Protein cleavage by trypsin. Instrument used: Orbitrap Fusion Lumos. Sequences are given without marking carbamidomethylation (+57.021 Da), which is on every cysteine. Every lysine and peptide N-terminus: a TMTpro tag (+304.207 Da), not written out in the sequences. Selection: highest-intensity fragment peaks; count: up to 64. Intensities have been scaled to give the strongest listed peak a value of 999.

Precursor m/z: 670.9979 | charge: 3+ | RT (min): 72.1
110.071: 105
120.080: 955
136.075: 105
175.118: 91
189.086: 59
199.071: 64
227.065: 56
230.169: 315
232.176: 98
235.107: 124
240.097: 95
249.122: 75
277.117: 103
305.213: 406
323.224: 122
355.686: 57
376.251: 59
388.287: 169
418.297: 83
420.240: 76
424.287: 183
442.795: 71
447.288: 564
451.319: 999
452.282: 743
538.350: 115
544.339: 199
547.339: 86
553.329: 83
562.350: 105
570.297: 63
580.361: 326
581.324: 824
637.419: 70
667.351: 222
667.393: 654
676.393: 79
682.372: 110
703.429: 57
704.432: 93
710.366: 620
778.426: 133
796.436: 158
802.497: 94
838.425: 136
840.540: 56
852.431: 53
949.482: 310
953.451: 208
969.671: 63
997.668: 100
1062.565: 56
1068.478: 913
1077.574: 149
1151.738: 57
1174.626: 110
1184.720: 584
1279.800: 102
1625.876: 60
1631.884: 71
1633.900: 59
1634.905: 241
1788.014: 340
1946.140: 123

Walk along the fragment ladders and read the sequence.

The 3+ precursor at m/z 670.9979 corresponds to a neutral mass of 2009.972 Da.

y series from the C-terminal end, starting value H2O + H+ (19.018):
y1 451.319: +432.301 = K(+304.21)
y2 580.361: +129.042 = E
y3 667.393: +87.032 = S
y4 796.436: +129.043 = E
Mass difference, last y ion to MH+: 1214.54 = an unassigned stretch

b series (read from the N-terminus; start 1.007, a proton):
b1 452.282: +451.275 = F with the terminal +304.21
b2 581.324: +129.042 = E
b3 710.366: +129.042 = E
b4 838.425: +128.059 = Q
b5 953.451: +115.026 = D
b6 1068.478: +115.027 = D

From b 1068.478, y 796.436 and the neutral mass: 147.07 = F

The sequence assigned to this spectrum is FEEQDDFESEK, and its computed mass is 2009.972 Da.

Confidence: near certain, 99%
Annotated peaks: y1 (451.32), imm F (120.08), b6 (1068.48), b2 (581.32), b1 (452.28), y3 (667.39), b3 (710.37), cleaved tag (305.21), y2 (580.36), b5 (953.45), a1 (424.29), y4 (796.44), b4 (838.43), y4-18 (778.43), a3 (682.37), y2-18 (562.35), internal FE (277.12), a2 (553.33), internal FE-28 (249.12)